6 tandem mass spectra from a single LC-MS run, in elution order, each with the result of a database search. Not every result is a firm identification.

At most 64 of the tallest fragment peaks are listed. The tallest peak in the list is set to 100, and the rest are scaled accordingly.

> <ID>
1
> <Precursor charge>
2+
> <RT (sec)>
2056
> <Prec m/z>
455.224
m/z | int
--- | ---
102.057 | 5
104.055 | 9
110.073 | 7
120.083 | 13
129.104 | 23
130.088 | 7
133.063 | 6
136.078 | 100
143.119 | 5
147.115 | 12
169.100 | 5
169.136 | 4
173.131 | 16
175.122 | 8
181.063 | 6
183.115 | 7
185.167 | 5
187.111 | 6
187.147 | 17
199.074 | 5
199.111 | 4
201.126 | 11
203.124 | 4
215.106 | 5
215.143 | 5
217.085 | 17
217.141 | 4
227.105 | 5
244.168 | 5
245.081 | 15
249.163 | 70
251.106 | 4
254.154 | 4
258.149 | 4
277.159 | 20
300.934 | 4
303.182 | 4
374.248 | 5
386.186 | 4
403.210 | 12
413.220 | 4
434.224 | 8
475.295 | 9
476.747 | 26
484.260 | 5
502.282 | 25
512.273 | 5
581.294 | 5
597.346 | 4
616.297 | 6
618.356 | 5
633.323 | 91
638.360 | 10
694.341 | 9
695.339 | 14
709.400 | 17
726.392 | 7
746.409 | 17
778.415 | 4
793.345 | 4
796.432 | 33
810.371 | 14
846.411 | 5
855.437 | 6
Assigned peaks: y6 = 810.37 | y5 = 695.34 | imm F = 120.08 | imm M = 104.06 | y1 = 175.12 | y3 = 434.22 | a2 = 187.11 | b2 = 215.11 | y4 = 581.29 | y6-NH3 = 793.35 | y2 = 303.18
Best candidate: VDNFMQR
Estimated confidence: probable
PTMs: none
Precursor neutral mass: 908.433 Da
Residues whose order the peaks leave open: none
Probably co-isolated: ISAYTNLK, charge 2, m/z 455.26; its peaks: y1 = 147.12 | b2 = 201.13 | y3 = 374.25 | y4 = 475.30 | y5 = 638.36 | y6 = 709.40 | y7 = 796.43

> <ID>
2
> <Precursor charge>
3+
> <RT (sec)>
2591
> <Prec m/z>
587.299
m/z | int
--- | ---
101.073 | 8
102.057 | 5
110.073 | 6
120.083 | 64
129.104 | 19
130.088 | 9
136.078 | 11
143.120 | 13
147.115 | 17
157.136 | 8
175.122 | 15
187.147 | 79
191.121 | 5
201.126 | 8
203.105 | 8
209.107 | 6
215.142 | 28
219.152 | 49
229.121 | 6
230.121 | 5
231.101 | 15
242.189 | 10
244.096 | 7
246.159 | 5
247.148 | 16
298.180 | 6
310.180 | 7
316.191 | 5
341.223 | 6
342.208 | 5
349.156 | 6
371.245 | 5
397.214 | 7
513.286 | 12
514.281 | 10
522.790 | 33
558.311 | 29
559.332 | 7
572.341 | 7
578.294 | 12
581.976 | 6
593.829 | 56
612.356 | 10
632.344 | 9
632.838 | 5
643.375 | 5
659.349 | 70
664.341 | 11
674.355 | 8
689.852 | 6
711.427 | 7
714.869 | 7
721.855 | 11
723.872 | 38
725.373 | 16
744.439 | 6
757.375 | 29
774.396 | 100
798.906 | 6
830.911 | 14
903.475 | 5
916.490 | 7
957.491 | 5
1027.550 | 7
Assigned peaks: imm F = 120.08 | a2 = 219.15 | y14^2 = 757.38 | y1-H2O = 129.10 | y1 = 147.12 | b2 = 247.15 | y14-CH4SO^2 = 725.37 | y15^2 = 830.91 | y12^2 = 664.34 | imm Y = 136.08 | y13^2 = 721.86 | y12-CH4SO^2 = 632.34 | y1-NH3 = 130.09 | int ADG = 244.10 | y3 = 397.21 | y2 = 310.18 | y15-CH4SO^2 = 798.91 | y13-CH4SO^2 = 689.85 | imm E = 102.06 | y8 = 957.49
Best candidate: VFADGAELDKM(ox)VASYK
Estimated confidence: probable
PTMs: oxidation on M11
Precursor neutral mass: 1758.875 Da
Residues whose order the peaks leave open: G5-L8, D9-A13

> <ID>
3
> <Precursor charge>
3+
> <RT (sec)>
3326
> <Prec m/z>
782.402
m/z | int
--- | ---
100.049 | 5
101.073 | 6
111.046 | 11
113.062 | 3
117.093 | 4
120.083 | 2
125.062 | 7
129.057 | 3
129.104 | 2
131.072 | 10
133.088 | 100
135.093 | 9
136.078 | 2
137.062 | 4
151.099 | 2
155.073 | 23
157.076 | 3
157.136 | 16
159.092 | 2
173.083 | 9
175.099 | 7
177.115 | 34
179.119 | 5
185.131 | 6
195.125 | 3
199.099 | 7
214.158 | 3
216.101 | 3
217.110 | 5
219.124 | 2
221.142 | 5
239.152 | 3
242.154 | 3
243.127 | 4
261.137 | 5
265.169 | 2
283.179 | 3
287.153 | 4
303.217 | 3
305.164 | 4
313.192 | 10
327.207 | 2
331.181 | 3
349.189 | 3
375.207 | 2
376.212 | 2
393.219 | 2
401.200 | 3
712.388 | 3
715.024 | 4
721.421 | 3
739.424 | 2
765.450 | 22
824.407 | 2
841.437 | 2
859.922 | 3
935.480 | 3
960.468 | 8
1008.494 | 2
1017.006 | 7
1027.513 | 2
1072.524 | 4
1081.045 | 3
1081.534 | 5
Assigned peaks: a2 = 157.14 | b3 = 313.19 | y15^2 = 960.47 | y16^2 = 1017.01 | imm Q = 101.07 | b2 = 185.13 | y17-NH3^2 = 1072.52 | y17^2 = 1081.05 | y2 = 303.22 | y13^2 = 859.92 | y5 = 712.39 | imm F = 120.08 | y7 = 1027.51 | y1-H2O = 129.10 | y12^2 = 824.41 | y16-NH3^2 = 1008.49 | imm W = 159.09 | y6 = 841.44
Best candidate: AIQLSNAFTDKEWEFFDRK
Estimated confidence: probable
PTMs: none
Precursor neutral mass: 2344.184 Da
Residues whose order the peaks leave open: A1-I2, S5-N6, F8-E12, F15-D17, R18-K19

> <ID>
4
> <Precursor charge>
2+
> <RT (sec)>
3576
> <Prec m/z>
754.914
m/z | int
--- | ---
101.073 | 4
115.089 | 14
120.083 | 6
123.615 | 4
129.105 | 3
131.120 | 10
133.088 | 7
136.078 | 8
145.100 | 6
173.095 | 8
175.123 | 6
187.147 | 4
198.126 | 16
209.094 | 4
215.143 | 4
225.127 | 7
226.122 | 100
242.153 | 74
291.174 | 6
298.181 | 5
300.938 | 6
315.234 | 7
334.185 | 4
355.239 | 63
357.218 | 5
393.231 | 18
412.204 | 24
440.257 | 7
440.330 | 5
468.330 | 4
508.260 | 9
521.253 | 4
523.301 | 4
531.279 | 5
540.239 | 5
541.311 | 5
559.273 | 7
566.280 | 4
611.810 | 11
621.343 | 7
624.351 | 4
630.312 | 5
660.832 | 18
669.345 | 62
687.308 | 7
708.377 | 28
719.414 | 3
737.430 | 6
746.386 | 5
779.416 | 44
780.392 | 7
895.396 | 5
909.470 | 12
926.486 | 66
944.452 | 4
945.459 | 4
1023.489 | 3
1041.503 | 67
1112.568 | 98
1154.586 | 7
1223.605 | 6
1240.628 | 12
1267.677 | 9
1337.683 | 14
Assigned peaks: b2 = 242.15 | y9 = 1041.50 | b3 = 355.24 | y11 = 1267.68 | imm Y = 136.08 | y10 = 1154.59 | b2-NH3 = 225.13 | y5 = 687.31 | imm F = 120.08 | y4 = 540.24 | int IPS = 298.18 | a4 = 440.33 | y9^2 = 521.25 | y8 M+1 = 945.46 | imm Q = 101.07 | b4 = 468.33 | y8 = 944.45 | y9-H2O = 1023.49 | y1-H2O = 129.11
Best candidate: LQLIPSGIFYDDK
Estimated confidence: confident
PTMs: none
Taxon: Brochothrix thermosphacta
Precursor neutral mass: 1507.813 Da
Residues whose order the peaks leave open: L1-Q2, S6-I8, Y10-K13
Probably co-isolated: ATPQWFASIDAFR, charge 2, m/z 755.39; its peaks: b2 = 173.10 | y1 = 175.12 | y3 = 393.23 | y4 = 508.26 | y5 = 621.34 | y6 = 708.38 | y7 = 779.42 | y8 = 926.49 | y9 = 1112.57 | y10 = 1240.63 | y11 = 1337.68

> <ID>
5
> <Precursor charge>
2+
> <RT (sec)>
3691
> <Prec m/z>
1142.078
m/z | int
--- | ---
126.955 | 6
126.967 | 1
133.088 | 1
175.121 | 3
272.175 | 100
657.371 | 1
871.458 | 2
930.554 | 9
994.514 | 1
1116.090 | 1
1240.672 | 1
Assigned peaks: y1 = 175.12 | y9 = 994.51
Best candidate: IADEDAIFSIDVGTSTVWSTR
Estimated confidence: possible
Precursor neutral mass: 2282.141 Da

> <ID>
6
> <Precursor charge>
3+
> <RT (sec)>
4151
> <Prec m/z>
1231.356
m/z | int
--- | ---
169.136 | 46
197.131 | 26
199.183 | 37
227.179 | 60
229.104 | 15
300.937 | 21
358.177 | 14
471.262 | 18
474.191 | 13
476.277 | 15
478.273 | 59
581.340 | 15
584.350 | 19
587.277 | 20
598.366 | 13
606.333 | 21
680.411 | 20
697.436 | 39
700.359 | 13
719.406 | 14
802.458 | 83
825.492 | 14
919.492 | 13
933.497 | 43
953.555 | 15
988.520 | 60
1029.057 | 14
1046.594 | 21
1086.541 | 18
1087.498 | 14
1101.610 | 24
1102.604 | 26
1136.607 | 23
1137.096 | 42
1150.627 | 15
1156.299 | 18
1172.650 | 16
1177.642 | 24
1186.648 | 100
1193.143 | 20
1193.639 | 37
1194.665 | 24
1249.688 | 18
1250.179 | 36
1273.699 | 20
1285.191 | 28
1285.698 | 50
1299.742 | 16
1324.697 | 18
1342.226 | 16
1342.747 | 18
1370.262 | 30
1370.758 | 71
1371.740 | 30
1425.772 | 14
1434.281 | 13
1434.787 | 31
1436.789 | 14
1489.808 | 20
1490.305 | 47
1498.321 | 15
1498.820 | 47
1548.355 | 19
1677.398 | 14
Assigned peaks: y12 = 1186.65 | y26^2 M+1 = 1370.76 | b2 = 227.18 | y24^2 M+1 = 1285.70 | y28^2 M+1 = 1498.82 | y28-NH3^2 M+1 = 1490.31 | b7 = 697.44 | a2 = 199.18 | y22^2 M+1 = 1193.64 | y23^2 M+1 = 1250.18 | y27^2 M+1 = 1434.79 | y26^2 = 1370.26 | y24^2 = 1285.19 | y21^2 = 1136.61 | y28-NH3^2 = 1489.81 | b7-NH3 = 680.41 | y22^2 = 1193.14 | y23^2 = 1249.69 | y13 = 1299.74 | y28^2 = 1498.32 | y4 = 476.28 | b9 = 953.56 | b6-NH3 = 581.34 | y7 = 719.41 | y14 = 1436.79 | y27-NH3^2 = 1425.77 | b8 = 825.49 | int GSNV = 358.18 | y27^2 = 1434.28 | b6 = 598.37 | y9 = 919.49
Best candidate: LLLGSNVQQGLALITDTNIYQHLPGLAEAATSLEK
Estimated confidence: probable
PTMs: none
Taxon: Brochothrix thermosphacta
Precursor neutral mass: 3691.046 Da
Residues whose order the peaks leave open: L3-N6, G10-L11, T15-Q21, P24-L26, A27-E28, A29-T31, S32-K35

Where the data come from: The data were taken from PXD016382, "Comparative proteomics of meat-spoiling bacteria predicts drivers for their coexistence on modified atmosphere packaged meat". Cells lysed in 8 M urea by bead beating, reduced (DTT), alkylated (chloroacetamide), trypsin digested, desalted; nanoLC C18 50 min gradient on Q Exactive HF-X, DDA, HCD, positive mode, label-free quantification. Conditions of this sample: material: bacterial cells; medium: meat simulation medium; time: exponential growth phase. Proteolytic enzyme: trypsin. Instrument and fragmentation method: Q Exactive HF-X, HCD.